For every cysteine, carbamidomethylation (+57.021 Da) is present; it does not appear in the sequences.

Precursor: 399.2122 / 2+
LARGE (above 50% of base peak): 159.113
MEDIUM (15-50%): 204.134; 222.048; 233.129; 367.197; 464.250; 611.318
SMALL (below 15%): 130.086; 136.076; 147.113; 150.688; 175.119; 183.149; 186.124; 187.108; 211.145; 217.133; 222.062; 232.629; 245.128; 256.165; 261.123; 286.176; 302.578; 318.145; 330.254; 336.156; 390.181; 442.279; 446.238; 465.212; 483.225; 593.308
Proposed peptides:
- SVFPYGK - 99%
Molecular formula: C39H56N8O10 | Calculated mass: 796.4119 Da | Mass error: -2.6 ppm | Bonds covered: 5 of 6 | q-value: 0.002 | Source protein: 50S ribosomal protein L34 (KK1_036420, A0A151RI12) | Residues: 91-97 | Taxon: Cajanus cajan | Neutral mass: 796.410 Da
Fragment ions: y1-NH3 (130.086), immonium Y (136.076), y1 (147.113), a2 (159.113), y2-H2O (186.124), b2 (187.108), y2 (204.134), int. FP-CO (217.133), y4^2+ (232.629), int. PY-CO (233.129), int. FP (245.128), int. PY (261.123), int. PYG (318.145), y3 (367.197), y4-H2O (446.238), y4 (464.250), int. FPYG (465.212), y5 (611.318)

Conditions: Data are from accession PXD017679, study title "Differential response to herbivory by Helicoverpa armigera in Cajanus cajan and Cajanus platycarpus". Sample origin: Cajanus cajan. Leaf proteomes of pod borer susceptible Cajanus cajan and resistant wild relative Cajanus platycarpus are compared after Helicoverpa armigera herbivory. The design likely includes control and herbivore-fed leaves at time points such as 96 h. Conditions of this sample: material: leaf. The digest was prepared with trypsin. The mass spectrometer was Q Exactive HF.